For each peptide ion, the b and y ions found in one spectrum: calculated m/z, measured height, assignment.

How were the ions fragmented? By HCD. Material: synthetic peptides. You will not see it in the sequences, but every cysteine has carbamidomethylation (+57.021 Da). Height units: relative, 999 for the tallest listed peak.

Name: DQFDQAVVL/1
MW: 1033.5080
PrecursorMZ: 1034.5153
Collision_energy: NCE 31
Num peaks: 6
244.093 999 b2
391.161 749 b3
506.188 280 b4
634.247 180 b5
705.284 949 b6
804.352 210 b7

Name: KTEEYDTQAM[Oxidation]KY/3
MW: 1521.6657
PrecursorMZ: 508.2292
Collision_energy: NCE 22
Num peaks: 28
182.081 116 y1
230.150 23 b2
264.628 81 y4²⁺
310.176 163 y2
326.153 12 b5²⁺
328.657 105 y5²⁺
359.193 58 b3
379.181 221 y6²⁺
383.666 81 b6²⁺
434.190 267 b7²⁺
436.695 35 y7²⁺
457.212 232 y3
488.235 267 b4
498.219 81 b8²⁺
518.226 23 y8²⁺
528.249 999 y4
533.738 70 b9²⁺
607.256 23 b10²⁺
651.298 232 b5
656.307 372 y5
671.303 58 b11²⁺
757.355 151 y6
766.325 709 b6
867.373 209 b7
872.382 46 y7
995.432 70 b8
1066.469 23 b9
1213.504 35 b10

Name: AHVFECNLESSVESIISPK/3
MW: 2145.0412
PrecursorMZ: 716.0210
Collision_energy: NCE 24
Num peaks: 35
147.113 100 y1
209.103 90 b2
244.166 260 y2
308.172 80 b3
331.198 709 y3
372.660 20 b6²⁺
429.682 230 b7²⁺
436.758 30 y8²⁺
444.282 180 y4
455.240 50 b4
486.224 390 b8²⁺
523.790 50 y10²⁺
550.745 300 b9²⁺
557.366 90 y5
584.283 130 b5
594.261 120 b10²⁺
637.777 40 b11²⁺
644.398 330 y6
744.313 130 b6
751.833 40 b13²⁺
773.440 999 y7
795.349 70 b14²⁺
851.891 30 b15²⁺
858.356 629 b7
872.509 290 y8
919.946 20 y16²⁺
959.541 280 y9
971.440 360 b8
1046.573 809 y10
1100.483 220 b9
1175.615 370 y11
1187.515 40 b10
1274.547 40 b11
1288.699 20 y12
1702.774 20 b15

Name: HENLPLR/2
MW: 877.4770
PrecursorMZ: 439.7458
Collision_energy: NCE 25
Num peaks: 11
175.119 160 y1
267.109 539 b2
296.148 30 b5²⁺
381.152 60 b3
385.256 190 y3
494.236 150 b4
498.340 140 y4
591.289 20 b5
612.383 959 y5
704.373 90 b6
741.425 999 y6

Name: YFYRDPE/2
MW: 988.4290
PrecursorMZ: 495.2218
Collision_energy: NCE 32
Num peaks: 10
148.060 20 y1
245.113 150 y2
311.139 50 b2
360.140 30 y3
373.169 20 b5²⁺
516.241 100 y4
630.303 20 b4
679.305 999 y5
745.330 80 b5
826.373 509 y6

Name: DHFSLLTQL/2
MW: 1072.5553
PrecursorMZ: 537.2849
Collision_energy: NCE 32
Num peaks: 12
132.102 366 y1
253.093 333 b2
260.160 178 y2
357.184 22 b6²⁺
361.208 89 y3
400.162 311 b3
407.708 89 b7²⁺
487.194 455 b4
600.278 999 b5
713.362 855 b6
814.409 178 b7
942.468 55 b8

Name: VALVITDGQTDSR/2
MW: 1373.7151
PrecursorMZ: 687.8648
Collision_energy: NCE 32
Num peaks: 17
171.113 430 b2
175.119 30 y1
262.151 320 y2
284.197 999 b3
377.178 30 y3
383.265 260 b4
478.226 40 y4
496.349 20 b5
496.736 20 y9²⁺
606.284 20 y5
663.306 400 y6
778.333 220 y7
879.380 669 y8
992.464 669 y9
1091.533 210 y10
1204.617 50 y11
1275.654 10 y12

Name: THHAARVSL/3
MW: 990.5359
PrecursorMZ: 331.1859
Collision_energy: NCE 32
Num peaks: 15
110.071 999 imm. H
132.102 190 y1
188.590 70 b3²⁺
219.134 100 y2
239.114 430 b2
337.678 170 b6²⁺
376.173 200 b3
377.222 170 y7²⁺
430.728 10 b8²⁺
445.751 50 y8²⁺
447.210 20 b4
474.303 110 y4
545.341 270 y5
616.378 509 y6
753.437 230 y7

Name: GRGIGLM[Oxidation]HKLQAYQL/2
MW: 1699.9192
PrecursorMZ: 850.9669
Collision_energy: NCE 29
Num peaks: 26
214.130 121 b2
260.160 252 y2
384.235 154 b4
423.224 165 y3
441.257 44 b5
483.769 187 b9²⁺
494.261 55 y4
540.311 121 b10²⁺
554.341 220 b6
604.340 516 b11²⁺
622.320 198 y5
639.859 659 b12²⁺
701.376 209 b7
721.390 999 b13²⁺
735.404 88 y6
744.406 77 y13²⁺
785.420 845 b14²⁺
838.435 329 b8
863.499 176 y7
966.530 209 b9
1000.557 99 y8
1079.614 252 b10
1147.593 55 y9
1207.673 132 b11
1278.710 132 b12
1441.773 77 b13

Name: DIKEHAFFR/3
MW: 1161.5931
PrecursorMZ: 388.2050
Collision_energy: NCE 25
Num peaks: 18
175.119 60 y1
229.118 80 b2
235.132 10 y3²⁺
270.650 30 y4²⁺
312.161 180 b5²⁺
322.187 150 y2
339.180 190 y5²⁺
347.680 30 b6²⁺
403.701 90 y6²⁺
467.748 999 y7²⁺
469.256 360 y3
486.256 20 b4
524.290 80 y8²⁺
540.293 340 y4
623.315 80 b5
677.352 150 y5
694.352 20 b6
806.394 100 y6

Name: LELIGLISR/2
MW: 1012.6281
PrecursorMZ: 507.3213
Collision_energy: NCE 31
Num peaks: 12
175.119 50 y1
243.134 969 b2
262.151 40 y2
329.716 30 y6²⁺
356.218 310 b3
375.235 100 y3
488.319 90 y4
526.324 20 b5
545.341 999 y5
658.425 559 y6
771.509 849 y7
900.551 160 y8

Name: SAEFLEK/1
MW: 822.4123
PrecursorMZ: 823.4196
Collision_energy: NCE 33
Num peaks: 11
147.113 130 y1
159.076 330 b2
276.155 270 y2
288.119 999 b3
389.239 330 y3
435.187 509 b4
536.308 280 y4
548.271 140 b5
665.350 120 y5
677.314 20 b6
736.388 30 y6